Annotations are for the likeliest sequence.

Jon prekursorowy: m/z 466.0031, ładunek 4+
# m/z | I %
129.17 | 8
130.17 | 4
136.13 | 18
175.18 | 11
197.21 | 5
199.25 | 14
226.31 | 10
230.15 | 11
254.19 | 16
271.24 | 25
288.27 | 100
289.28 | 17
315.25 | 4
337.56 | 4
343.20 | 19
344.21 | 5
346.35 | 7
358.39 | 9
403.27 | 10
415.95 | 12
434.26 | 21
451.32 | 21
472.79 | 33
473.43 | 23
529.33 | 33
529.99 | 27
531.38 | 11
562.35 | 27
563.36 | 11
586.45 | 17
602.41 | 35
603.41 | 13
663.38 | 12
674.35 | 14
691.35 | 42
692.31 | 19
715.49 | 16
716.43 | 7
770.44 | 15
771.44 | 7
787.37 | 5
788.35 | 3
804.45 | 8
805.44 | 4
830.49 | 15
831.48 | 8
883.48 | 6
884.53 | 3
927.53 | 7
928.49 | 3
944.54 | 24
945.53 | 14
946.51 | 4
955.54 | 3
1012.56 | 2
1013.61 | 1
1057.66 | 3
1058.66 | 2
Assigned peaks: 175.18 = y1 +R; 288.27 = y2 +I; 403.27 = y3 +D; 531.38 = y4 +K; 602.41 = y5 +A; 715.49 = y6 +I; 358.39 = y6 2+; 830.49 = y7 +D; 415.95 = y7 2+; 944.54 = y8 +N; 472.79 = y8 2+; 1057.66 = y9 +I; 529.33 = y9 2+; 271.24 = b2 +NR; 434.26 = b3 +Y; 562.35 = b4 +Q; 691.35 = b5 +E; 346.35 = b5 2+; 804.45 = b6 +L; 927.53 = y8-NH3; 254.19 = b2-NH3; 674.35 = b5-NH3; 663.38 = a5; 136.13 = imm(Y); 563.36 = b4 isotope; 603.41 = y5 isotope; 692.31 = b5 isotope; 716.43 = y6 isotope; 805.44 = b6 isotope; 831.48 = y7 isotope; 928.49 = y8-NH3 isotope; 945.53 = y8 isotope; 1058.66 = y9 isotope
Possible peptides:
1) NRYQELINDIAKDIR | very strong
Modified residues: none
Elemental formula: C80H133N25O26
Share of listed intensity explained: 71%
Backbone bonds with an ion: 13 of 14
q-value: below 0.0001
Neutral mass: 1859.983 Da

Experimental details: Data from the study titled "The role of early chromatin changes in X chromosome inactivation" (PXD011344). The sample originates from Mus musculus. Experimental condition: strain: TX1072 female embryonic stem cell line or derived clone; material: embryonic stem cell nuclear extract; extract: anti-FLAG immunoprecipitation, on-bead digest. Protein cleavage by trypsin. Instrument = Orbitrap Fusion; fragmentation = HCD. Expect fragment mass errors of up to 0.5 m/z.